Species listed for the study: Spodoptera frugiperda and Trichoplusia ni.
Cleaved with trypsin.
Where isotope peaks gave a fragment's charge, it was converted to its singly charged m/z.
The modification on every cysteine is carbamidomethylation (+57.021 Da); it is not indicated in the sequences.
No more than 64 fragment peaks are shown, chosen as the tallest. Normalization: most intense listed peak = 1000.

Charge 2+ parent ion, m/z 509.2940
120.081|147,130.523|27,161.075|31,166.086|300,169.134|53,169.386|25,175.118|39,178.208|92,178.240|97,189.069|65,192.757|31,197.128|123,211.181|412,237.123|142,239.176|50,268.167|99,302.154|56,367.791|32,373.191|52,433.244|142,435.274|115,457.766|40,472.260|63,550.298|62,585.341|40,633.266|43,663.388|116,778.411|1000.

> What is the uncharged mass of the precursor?
Mass (neutral) 1016.573 Da, computed as (m/z − 1.00728) × 2.

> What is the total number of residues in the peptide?
10 amino acid residues.

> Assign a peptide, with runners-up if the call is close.
GMLVALPVAF
Reliability: very high

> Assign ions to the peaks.
120.081	imm F
161.075	a2
166.086	y1
189.069	b2
237.123	y2
268.167	internal PVA
302.154	b3
433.244	y4
472.260	b5
585.341	b6